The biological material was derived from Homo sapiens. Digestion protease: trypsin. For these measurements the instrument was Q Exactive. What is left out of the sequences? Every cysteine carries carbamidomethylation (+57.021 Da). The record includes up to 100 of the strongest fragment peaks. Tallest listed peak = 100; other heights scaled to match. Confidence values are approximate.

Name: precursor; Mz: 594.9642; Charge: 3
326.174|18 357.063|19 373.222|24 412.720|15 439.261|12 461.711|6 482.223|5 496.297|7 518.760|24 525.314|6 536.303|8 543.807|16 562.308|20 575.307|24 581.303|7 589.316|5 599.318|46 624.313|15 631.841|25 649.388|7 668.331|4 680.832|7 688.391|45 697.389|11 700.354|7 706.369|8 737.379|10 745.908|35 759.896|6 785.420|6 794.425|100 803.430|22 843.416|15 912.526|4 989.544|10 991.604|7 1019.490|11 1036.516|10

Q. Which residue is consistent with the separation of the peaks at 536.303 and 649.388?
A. Observed 113.085, residue mass 113.084, matched to leucine or isoleucine (L/I).

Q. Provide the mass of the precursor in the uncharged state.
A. The m/z less the proton mass (1.00728), all multiplied by 3, is 1781.871 Da.

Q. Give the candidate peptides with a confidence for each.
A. {"PPDLLIPDRS[Phospho]PEPTR": "confident"}

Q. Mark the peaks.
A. {"internal PDL": 326.17, "y(3)": 373.22, "y(7)-H3PO4++": 412.72, "y(7)++": 461.71, "y(9)-H3PO4++": 518.76, "b(5)": 536.30, "b(10)-H3PO4++": 543.81, "parent-H3PO4+++": 562.31, "y(10)-H3PO4++": 575.31, "y(5)-H2O": 581.30, "y(5)": 599.32, "y(11)-H3PO4++": 631.84, "b(6)": 649.39, "y(6)-H3PO4": 668.33, "y(11)++": 680.83, "y(12)-H3PO4++": 688.39, "y(12)++": 737.38, "y(13)-H3PO4++": 745.91, "y(14)-H3PO4++": 794.43, "y(14)++": 843.42, "y(9)-H3PO4": 1036.52}

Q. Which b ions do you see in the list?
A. b5 and b6.